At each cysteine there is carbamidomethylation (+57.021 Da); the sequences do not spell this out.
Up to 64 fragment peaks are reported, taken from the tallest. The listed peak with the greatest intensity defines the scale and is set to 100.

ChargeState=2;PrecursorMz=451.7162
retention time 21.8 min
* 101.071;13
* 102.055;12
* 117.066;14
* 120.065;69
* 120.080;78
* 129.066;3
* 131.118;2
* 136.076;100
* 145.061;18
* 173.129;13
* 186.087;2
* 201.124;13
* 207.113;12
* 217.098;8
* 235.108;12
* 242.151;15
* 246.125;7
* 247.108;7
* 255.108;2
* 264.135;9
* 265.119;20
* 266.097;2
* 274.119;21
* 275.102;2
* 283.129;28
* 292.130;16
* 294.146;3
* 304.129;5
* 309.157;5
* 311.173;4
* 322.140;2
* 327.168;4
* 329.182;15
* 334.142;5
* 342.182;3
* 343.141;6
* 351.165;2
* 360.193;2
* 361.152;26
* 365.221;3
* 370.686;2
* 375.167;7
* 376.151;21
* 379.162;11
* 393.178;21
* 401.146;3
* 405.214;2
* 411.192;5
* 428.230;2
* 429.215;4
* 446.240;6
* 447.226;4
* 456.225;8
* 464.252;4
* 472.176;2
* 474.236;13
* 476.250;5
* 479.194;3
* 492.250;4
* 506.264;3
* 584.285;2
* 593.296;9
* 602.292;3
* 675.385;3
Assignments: y1 +T = 120.065; y2 +Y = 283.129; y3 +Q = 411.192; b2 +GS = 145.061; b3 +F = 292.130; b4 +S = 379.162; b5 +I = 492.250; y1-H2O = 102.055; y2-H2O = 265.119; y3-H2O = 393.178; y4-H2O = 506.264; y5-H2O = 593.296; b3-H2O = 274.119; b4-H2O = 361.152; b5-H2O = 474.236; b6-H2O = 602.292; a2 = 117.066; a3 = 264.135; a4 = 351.165; a5 = 464.252; int SI-CO = 173.129; int SI = 201.124; int SF-CO = 207.113; int SF-H2O = 217.098; int SF = 235.108; int IQ = 242.151; int SFS-H2O = 304.129; int SIQ-H2O = 311.173; int SFS = 322.140; int SIQ = 329.182; int IQY = 405.214; int FSIQ = 476.250; Q immonium = 101.071; F immonium = 120.080; Y immonium = 136.076
Possible identities:
1. GSFSIQYT (prob. 99%)
Chemical formula: C41H59N9O14 | Precursor mass error: -0.3 ppm | Share of listed intensity explained: 83% | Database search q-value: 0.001 | Source protein: Semenogelin-1 (SEMG1, P04279) | Location: 61-68 | Precursor neutral mass: 901.418 Da | Specificity: one end was not made by the enzyme

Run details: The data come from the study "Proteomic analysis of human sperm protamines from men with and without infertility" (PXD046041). The biological source of the sample is Homo sapiens. Sample details: material: sperm; extract: acid-extracted protamines, gel bands of protamine 1 and 2. Peptides were produced with trypsin as the protease. Instrument of acquisition: Orbitrap Fusion Lumos.